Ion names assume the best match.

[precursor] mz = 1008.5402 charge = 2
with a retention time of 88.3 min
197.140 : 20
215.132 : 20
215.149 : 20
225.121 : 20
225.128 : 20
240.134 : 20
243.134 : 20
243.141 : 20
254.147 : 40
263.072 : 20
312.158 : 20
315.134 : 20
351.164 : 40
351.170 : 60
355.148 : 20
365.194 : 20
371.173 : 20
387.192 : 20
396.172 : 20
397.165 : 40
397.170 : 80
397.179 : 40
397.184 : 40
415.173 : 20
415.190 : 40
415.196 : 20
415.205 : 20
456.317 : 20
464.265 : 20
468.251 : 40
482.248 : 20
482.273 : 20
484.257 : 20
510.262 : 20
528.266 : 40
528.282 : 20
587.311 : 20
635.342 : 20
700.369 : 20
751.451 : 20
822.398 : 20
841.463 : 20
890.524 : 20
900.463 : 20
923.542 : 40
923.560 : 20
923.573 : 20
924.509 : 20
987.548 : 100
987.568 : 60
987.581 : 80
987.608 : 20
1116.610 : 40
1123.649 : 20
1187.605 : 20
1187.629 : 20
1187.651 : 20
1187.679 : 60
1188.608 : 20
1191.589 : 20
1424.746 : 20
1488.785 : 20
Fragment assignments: y5 at 635.342, y9 at 987.548, y10 at 1116.610, y11 at 1187.629, y14 at 1488.785, b2 at 243.134, b4 at 415.190, b5 at 528.266, b9 at 900.463, y4-CH4SO at 456.317, y9-CH4SO at 923.560, b2-H2O at 225.121, b4-H2O at 397.170, b5-H2O at 510.262, internal PGV at 254.147
Best candidate: ELGDISTLAEPGVVDM[+15.9949]LIK, very likely, 90%
Mods: oxidation on M16
Monoisotopic mass: 2015.0497 Da
Explained intensity: 30%
Cleavages seen: 7 of 18
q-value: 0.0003
Protein: Acetyl-coenzyme A synthetase (CHLRE_07g353450v5, A8JFR9)
Residues: 645-663
Precursor neutral mass: 2015.066 Da
Residues whose order the peaks leave open: E1-L2, G3-D4, S6-L8, P11-V14, D15-K19

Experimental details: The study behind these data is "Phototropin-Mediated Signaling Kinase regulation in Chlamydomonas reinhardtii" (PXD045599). Sample: Chlamydomonas reinhardtii. Protease used: trypsin. Measured on TripleTOF 5600.